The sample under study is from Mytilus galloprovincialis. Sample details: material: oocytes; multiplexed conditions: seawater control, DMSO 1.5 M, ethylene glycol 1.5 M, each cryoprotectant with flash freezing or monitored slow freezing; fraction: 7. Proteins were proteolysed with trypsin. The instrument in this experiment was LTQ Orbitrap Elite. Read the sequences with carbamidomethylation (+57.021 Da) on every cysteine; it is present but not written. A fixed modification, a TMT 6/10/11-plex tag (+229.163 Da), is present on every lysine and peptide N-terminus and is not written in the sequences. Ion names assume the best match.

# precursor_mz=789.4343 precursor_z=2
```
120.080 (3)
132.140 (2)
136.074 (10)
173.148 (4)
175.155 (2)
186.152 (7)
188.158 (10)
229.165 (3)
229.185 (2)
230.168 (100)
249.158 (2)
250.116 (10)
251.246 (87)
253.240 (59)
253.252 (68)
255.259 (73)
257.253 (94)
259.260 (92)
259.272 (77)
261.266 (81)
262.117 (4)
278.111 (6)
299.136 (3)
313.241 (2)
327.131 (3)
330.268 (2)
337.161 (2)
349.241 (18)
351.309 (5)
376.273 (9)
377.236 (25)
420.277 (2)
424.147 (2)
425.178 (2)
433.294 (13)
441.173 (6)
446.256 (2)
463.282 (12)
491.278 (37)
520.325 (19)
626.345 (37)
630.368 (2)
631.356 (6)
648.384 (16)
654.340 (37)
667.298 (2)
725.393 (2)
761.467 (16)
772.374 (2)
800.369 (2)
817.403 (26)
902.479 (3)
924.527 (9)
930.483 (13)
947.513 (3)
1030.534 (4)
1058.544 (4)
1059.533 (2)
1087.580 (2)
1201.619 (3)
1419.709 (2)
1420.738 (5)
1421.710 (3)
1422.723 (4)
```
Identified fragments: y(1) 376.273, y(2) 433.294, y(3) 520.325, y(4) 648.384, y(5) 761.467, y(6) 924.527, y(7) 1087.580, b(1) 377.236, b(2) 491.278, b(3) 654.340, b(4) 817.403, b(5) 930.483, b(6) 1058.544, y(4)-H2O 630.368, y(4)-NH3 631.356, b(4)-NH3 800.369, a(1) 349.241, a(2) 463.282, a(3) 626.345, internal-NYY 441.173, imm F 120.080, imm Y 136.074, intact tag 230.168
ID: FNYYLQSGK (confident)
Modified residues: only the fixed ones
Theoretical neutral mass: 1576.8655 Da
Precursor mass error: -7.3 ppm
Share of listed intensity explained: 36%
Cleavages seen: 8 of 8
Source protein: Uncharacterized protein (MGAL_10B019598, A0A8B6FN32)
Organism: Mytilus galloprovincialis
Measured neutral mass: 1576.854 Da